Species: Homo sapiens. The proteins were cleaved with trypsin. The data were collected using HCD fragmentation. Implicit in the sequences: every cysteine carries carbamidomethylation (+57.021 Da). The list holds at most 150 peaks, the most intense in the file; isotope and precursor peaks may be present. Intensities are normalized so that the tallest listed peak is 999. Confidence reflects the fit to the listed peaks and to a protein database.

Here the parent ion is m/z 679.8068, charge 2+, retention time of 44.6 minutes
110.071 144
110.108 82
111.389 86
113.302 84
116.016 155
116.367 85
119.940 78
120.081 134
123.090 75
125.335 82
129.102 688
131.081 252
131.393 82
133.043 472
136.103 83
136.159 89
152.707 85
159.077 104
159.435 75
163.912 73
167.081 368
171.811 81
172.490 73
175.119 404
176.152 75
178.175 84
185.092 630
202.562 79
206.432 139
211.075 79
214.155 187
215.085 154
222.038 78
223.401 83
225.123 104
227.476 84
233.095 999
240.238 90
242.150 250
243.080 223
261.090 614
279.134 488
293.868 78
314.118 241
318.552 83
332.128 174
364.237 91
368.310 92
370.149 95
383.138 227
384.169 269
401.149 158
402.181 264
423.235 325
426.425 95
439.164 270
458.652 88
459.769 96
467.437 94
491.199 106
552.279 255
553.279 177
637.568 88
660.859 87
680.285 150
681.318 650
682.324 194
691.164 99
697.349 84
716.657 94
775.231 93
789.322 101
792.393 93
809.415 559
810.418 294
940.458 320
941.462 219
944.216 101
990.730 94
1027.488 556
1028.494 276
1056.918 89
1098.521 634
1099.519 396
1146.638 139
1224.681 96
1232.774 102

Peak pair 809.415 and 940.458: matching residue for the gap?
Gap 131.043: methionine (M), residue mass 131.040.

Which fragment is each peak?
175.119 -> y1 | 423.235 -> y3 | 552.279 -> y4 | 809.415 -> y6 | 940.458 -> y7 | 1027.488 -> y8 | 1098.521 -> y9 | 261.090 -> b2 | 332.128 -> b3 | 792.393 -> y6-17 | 243.080 -> b2-18 | 314.118 -> b3-18 | 401.149 -> b4-18 | 789.322 -> b7-18 | 233.095 -> a2 | 120.081 -> F immonium | 553.279 -> y4 isotope | 810.418 -> y6 isotope | 941.462 -> y7 isotope | 1028.494 -> y8 isotope | 1099.519 -> y9 isotope

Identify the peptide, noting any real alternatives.
1) EMASMKEEFTR: very strong, 99%

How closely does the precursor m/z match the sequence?
Calc. m/z 679.8076, error -1.2 ppm.

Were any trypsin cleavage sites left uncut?
The chain stayed uncut after K6, which makes 1.